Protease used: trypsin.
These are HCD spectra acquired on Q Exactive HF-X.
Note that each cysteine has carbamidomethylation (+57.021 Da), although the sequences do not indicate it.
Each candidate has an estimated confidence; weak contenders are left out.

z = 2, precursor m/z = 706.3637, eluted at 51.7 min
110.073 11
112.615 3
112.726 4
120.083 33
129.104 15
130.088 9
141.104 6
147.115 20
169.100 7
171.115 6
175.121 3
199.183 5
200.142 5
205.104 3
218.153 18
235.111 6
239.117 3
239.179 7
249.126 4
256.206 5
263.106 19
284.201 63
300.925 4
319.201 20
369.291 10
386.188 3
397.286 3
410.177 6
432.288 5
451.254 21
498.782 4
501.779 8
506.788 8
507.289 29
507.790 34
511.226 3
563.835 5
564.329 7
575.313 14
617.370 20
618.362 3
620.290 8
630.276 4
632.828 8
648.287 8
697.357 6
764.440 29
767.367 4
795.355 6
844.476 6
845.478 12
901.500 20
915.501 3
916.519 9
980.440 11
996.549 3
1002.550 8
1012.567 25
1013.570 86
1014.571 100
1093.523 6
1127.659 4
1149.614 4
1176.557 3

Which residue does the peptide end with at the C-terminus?
Lysine, symbol K.

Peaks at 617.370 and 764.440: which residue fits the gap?
Peak-to-peak difference 147.070; matches phenylalanine (F), residue mass 147.068.

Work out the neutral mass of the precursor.
The value is 1410.713 Da, the product of (m/z − 1.00728) and 2.

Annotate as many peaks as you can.
imm. H = 110.07, imm. F = 120.08, y1-H2O = 129.10, y1-NH3 = 130.09, y1 = 147.12, y2-H2O = 200.14, y2 = 218.15, a2 = 235.11, b2 = 263.11, y3 = 319.20, internal-FTH = 386.19, b3 = 410.18, y4 = 432.29, y8++ = 451.25, y9++ = 501.78, b4 = 511.23, y10++ = 575.31, y6 = 617.37, a5 = 620.29, b5-H2O = 630.28, y11++ = 632.83, b5 = 648.29, parent-H2O++ = 697.36, y7 = 764.44, b6 = 795.36, y8 = 901.50, b8 = 980.44, y9 = 1002.55, b9 = 1093.52, y10 = 1149.61, b10-H2O = 1176.56

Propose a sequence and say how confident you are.
  FDFTHFGQITAK: secure
Probably co-isolated: LGIIPAGTVNNLAR (2+), giving b2 = 171.12, y1 = 175.12, b3 = 284.20, b4 = 397.29, y8 = 844.48, y10 = 1012.57